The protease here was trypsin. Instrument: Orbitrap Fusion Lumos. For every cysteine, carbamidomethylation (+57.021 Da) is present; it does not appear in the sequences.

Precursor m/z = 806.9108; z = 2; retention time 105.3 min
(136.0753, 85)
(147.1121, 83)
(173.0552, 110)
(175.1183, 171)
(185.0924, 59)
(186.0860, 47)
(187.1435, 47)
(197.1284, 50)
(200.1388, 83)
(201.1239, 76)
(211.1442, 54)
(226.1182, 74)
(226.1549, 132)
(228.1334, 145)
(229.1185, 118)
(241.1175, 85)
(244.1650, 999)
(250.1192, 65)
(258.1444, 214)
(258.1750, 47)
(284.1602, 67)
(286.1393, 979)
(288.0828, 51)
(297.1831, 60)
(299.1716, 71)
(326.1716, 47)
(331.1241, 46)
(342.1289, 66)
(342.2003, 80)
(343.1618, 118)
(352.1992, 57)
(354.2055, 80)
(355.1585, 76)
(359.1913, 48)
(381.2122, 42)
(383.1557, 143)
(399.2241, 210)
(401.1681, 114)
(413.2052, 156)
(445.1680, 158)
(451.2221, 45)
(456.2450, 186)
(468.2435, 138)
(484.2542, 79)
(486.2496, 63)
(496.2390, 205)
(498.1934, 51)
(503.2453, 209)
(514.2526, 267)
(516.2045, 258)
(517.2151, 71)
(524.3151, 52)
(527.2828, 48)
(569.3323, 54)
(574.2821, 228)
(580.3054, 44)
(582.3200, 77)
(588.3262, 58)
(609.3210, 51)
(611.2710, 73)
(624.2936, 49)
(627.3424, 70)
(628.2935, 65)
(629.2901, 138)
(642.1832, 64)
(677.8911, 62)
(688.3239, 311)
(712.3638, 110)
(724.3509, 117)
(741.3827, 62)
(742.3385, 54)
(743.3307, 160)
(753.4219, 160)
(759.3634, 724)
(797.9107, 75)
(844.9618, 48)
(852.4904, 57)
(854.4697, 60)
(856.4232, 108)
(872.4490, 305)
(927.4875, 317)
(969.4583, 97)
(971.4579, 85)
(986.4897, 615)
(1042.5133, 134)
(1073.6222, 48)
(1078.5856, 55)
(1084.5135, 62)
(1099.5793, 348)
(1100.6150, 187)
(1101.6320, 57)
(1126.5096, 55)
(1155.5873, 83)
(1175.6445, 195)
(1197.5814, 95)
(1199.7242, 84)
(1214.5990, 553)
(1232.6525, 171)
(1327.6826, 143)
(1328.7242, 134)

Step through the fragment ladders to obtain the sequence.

The precursor sits at m/z 806.9108 with charge 2+, so the neutral mass is 1611.807 Da.

Reading from the C-terminal end, the y series starts at water plus a proton (19.018):
y1 147.1121: +128.0943 = K
y2 244.1650: +97.0529 = P
y3 359.1913: +115.0263 = D
y5 503.2453: +144.0540 = a gap that could be G + S
y6 574.2821: +71.0368 = A
y7 688.3239: +114.0418 = N
y8 759.3634: +71.0395 = A
y9 872.4490: +113.0856 = L/I
y10 986.4897: +114.0407 = N
y11 1099.5793: +113.0896 = L/I
y12 1214.5990: +115.0197 = D
y13 1327.6826: +113.0836 = L/I
Beyond the last y ion, up to the whole peptide (MH+): 285.13 = a gap that could be E + R, or V + W

b ions, from the N-terminus, starting at a proton (1.007):
b2 173.0552: +172.0479 = a gap that could be D + G
b3 286.1393: +113.0841 = L/I
b4 399.2241: +113.0848 = L/I
b5 514.2526: +115.0285 = D
b7 741.3827: +227.1301 = a gap that could be A + R, or L/I + N, or Q + V
b8 854.4697: +113.0870 = L/I

From these steps alone: [172.0479]LLDLNLANA[144.0540]DPK. L stands for leucine or isoleucine, which have the same mass.

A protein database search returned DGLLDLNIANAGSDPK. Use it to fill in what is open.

DG accounts for the 172.0479 gap (calc. 172.048).
GS accounts for the 144.0540 gap (calc. 144.053).
The whole peptide comes to 1611.810 Da, against 1611.807 measured.

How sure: 99%
Ion assignments: {"147.1121": "y1", "173.0552": "b2", "186.0860": "internal AN", "200.1388": "internal LN-CO", "201.1239": "internal LD-CO", "226.1549": "y2-H2O", "228.1334": "internal LN", "229.1185": "internal LD", "244.1650": "y2", "258.1444": "a3", "286.1393": "b3", "299.1716": "internal NIA", "331.1241": "internal AGSD", "342.2003": "internal LLD", "343.1618": "internal DLN", "359.1913": "y3", "381.2122": "b4-H2O", "399.2241": "b4", "456.2450": "internal LDLN", "496.2390": "b5-H2O", "503.2453": "y5", "514.2526": "b5", "574.2821": "y6", "609.3210": "b6-H2O", "688.3239": "y7", "724.3509": "b7-NH3", "741.3827": "b7", "742.3385": "y8-NH3", "759.3634": "y8", "797.9107": "precursor-H2O(2+)", "854.4697": "b8", "872.4490": "y9", "969.4583": "y10-NH3", "986.4897": "y10", "1099.5793": "y11", "1197.5814": "y12-NH3", "1214.5990": "y12", "1327.6826": "y13"}